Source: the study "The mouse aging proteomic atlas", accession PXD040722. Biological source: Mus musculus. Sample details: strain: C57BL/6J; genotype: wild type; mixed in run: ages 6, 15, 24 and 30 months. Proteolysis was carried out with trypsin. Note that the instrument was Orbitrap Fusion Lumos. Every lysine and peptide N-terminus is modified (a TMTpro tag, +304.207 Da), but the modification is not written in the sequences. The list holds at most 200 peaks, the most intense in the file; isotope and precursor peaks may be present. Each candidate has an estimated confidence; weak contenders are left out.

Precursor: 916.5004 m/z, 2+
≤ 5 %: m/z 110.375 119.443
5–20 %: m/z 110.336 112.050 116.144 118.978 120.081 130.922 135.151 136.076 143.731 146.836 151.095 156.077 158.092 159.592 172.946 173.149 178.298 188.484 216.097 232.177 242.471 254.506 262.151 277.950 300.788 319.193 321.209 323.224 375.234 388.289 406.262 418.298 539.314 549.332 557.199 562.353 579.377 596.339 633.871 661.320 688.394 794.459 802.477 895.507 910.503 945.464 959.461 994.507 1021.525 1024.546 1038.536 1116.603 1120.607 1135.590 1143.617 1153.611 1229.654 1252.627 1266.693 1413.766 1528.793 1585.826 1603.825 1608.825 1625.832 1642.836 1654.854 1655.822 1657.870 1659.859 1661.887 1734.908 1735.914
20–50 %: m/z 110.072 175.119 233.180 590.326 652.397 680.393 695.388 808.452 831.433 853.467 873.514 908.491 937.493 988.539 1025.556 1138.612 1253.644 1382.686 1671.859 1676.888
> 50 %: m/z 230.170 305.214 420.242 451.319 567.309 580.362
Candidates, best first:
- DFLQETVDEK, near certain, 99%
Formula: C69[13C]14H132N14[15N]4O27; Theoretical neutral mass: 1830.9860 Da; Precursor mass error: +0.1 ppm; Matched intensity: 34%; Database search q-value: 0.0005; Taxon: Mus musculus; Neutral mass: 1830.986 Da; Residues whose order the peaks leave open: none
Peaks accounted for:
451.319,y1
580.362,y2
695.388,y3
794.459,y4
895.507,y5
1024.546,y6
420.242,b1
567.309,b2
680.393,b3
808.452,b4
937.493,b5
1038.536,b6
1252.627,b8
562.353,y2-H2O
539.314,a2
652.397,a3
120.081,immonium F
305.214,intact tag
135.151,reporter